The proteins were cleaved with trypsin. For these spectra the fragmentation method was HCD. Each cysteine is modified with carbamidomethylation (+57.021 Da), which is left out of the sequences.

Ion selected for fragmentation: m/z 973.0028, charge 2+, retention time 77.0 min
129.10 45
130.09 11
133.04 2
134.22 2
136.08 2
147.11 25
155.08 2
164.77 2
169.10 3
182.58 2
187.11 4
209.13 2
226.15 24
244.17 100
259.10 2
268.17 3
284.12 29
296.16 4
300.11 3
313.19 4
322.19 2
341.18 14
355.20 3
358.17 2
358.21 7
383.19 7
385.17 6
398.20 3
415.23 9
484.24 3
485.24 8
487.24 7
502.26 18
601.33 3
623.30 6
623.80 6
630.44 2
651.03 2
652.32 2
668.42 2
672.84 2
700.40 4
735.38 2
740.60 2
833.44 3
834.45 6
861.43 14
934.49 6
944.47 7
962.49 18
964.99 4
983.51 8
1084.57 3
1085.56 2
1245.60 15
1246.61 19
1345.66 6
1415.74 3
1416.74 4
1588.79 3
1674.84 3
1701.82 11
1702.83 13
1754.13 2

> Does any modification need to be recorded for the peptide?
None.

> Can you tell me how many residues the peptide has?
18 residues long.

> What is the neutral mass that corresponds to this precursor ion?
In daltons, 1943.991, from (m/z − 1.00728) × 2.

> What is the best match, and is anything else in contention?
LGCRQFVTPADVVSGNPK
Probability: 99%

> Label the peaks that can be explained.
m/z 129.10: y1-H2O
m/z 130.09: y1-NH3
m/z 133.04: immonium C(cam)
m/z 147.11: y1
m/z 169.10: int(PA)
m/z 187.11: int(VS)
m/z 226.15: y2-H2O
m/z 244.17: y2
m/z 259.10: int(SGN)
m/z 284.12: int(PAD)
m/z 341.18: y3-NH3
m/z 358.17: int(VSGN)
m/z 358.21: y3
m/z 383.19: int(PADV)
m/z 385.17: int(TPAD)
m/z 398.20: y4-NH3
m/z 415.23: y4
m/z 485.24: y5-NH3
m/z 487.24: b4
m/z 502.26: y5
m/z 601.33: y6
m/z 623.30: b11++
m/z 623.80: b11++ 13C
m/z 672.84: b12++
m/z 700.40: y7
m/z 833.44: a7
m/z 861.43: b7
m/z 934.49: a8
m/z 944.47: b8-H2O
m/z 962.49: b8
m/z 983.51: y10
m/z 1245.60: b11
m/z 1246.61: b11 13C
m/z 1701.82: b16
m/z 1702.83: b16 13C

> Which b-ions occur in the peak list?
b4, b7, b8, b11, b12 and b16.